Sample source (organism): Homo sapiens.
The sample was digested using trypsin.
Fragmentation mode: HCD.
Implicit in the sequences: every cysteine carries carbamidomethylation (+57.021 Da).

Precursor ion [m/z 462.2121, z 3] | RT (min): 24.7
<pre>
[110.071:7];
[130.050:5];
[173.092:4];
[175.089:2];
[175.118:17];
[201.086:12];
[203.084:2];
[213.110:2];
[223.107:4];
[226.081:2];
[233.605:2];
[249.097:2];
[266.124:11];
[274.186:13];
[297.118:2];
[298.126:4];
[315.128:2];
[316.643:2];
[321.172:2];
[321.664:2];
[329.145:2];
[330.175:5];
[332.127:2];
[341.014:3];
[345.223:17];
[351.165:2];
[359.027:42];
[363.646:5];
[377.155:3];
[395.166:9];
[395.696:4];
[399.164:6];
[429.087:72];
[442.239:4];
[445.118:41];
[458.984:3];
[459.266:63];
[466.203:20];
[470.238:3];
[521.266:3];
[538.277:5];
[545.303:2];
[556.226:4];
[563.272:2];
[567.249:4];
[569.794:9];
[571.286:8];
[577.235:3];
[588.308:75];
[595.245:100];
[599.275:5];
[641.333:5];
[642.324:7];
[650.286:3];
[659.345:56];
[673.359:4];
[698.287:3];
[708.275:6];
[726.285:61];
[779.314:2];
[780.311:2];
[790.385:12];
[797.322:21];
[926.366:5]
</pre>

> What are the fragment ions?
595.245 b5+
588.308 y5+
459.266 y4+
726.285 b6+
659.345 y6+
797.322 b7+
466.203 b4+
345.223 y3+
175.118 y1+
274.186 y2+
790.385 y7+
201.086 int(EA)
266.124 b2+
395.166 b3+
571.286 y5-NH3+
110.071 H immonium
642.324 y6-NH3+
399.164 b7++
708.275 b6-H2O+
926.366 b8+
330.175 y6++
363.646 b6++
298.126 b5++
556.226 b10++
173.092 int(EA-CO)
442.239 y4-NH3+
395.696 y7++
567.249 a5+
577.235 b5-H2O+
377.155 b3-H2O+
698.287 a6+
321.664 y6-NH3++
249.097 b2-NH3+
203.084 int(MA)
779.314 b7-H2O+
175.089 int(MA-CO)
233.605 b4++
315.128 int(AQ[Deamidated]N)
329.145 int(QEA)
332.127 int(AEM)

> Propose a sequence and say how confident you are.
HQEAEMAQ[Deamidated]NAVR [99%]

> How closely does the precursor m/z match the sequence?
The expected m/z is 462.2140, making the error -4.1 ppm.

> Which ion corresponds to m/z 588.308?
m/z 588.308 is due to y5+, that is, the last 5 residues (QNAVR), charge 1+.